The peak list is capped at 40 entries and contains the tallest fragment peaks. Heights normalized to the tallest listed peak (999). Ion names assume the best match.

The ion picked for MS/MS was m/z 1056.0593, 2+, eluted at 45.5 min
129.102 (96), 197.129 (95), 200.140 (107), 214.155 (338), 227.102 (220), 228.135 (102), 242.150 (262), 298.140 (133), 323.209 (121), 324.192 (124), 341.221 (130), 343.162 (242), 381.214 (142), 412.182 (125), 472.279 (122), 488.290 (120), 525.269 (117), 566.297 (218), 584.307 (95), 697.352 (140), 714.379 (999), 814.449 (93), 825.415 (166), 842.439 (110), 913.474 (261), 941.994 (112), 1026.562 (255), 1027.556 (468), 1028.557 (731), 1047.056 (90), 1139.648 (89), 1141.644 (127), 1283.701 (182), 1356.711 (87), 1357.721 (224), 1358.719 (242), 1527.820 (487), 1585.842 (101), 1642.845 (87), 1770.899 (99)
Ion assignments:
y4 488.290
y6 714.379
y7 842.439
y8 913.474
y9 1026.562
y10 1139.648
y12 1283.701
y14 1527.820
y15 1642.845
y17 1770.899
b2 242.150
b3 341.221
b6 584.307
y1-H2O 129.102
y6-NH3 697.352
y7-NH3 825.415
b3-H2O 323.209
b3-NH3 324.192
b4-NH3 381.214
b6-H2O 566.297
a2 214.155
precursor-H2O²⁺ 1047.056
int(NL-CO) 200.140
int(PE) 227.102
int(NL) 228.135
int(VGAD) 343.162
Possible identities:
  QIVGADPFGSILAQPENLNK (99%)
Formula: C94H151N25O30; Theoretical neutral mass: 2110.1059 Da; Matched intensity: 66%; Bond coverage: 11 of 19; Protein's organism: Saccharomyces cerevisiae; Measured neutral mass: 2110.104 Da; Cleavage: one end was not made by the enzyme; Order not shown by the fragments: Q1-I2, G4-A5, P7-F8, G9-S10, P15-E16, N17-K20

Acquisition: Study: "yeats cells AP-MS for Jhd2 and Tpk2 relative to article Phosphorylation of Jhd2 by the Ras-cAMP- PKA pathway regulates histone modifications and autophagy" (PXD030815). This sample is of Saccharomyces cerevisiae origin. The proteins had been digested by trypsin. Mass spectrometer Q Exactive HF, fragmentation HCD.